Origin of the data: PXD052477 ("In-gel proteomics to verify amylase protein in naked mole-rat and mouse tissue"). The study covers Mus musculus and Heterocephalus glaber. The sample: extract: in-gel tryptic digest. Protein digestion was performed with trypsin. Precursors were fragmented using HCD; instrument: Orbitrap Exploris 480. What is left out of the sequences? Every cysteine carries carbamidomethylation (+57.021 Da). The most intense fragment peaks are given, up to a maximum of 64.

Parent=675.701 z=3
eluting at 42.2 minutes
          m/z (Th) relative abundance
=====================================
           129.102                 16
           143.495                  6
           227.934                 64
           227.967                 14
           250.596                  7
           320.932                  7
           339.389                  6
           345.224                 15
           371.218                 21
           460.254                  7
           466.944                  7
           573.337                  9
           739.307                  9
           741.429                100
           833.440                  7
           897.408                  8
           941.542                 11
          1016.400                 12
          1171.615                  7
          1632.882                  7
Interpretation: SLKPGALSNSESIPAIDGLR, probability 90%
Modifications: none | Formula: C87H149N25O30 | Monoisotopic mass: 2024.0902 Da | Cleavages seen: 5 of 19 | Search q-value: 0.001
What each peak is:
  345.224 y3
  371.218 y7 2+
  460.254 y4
  573.337 y5
  741.429 y7
  941.542 y9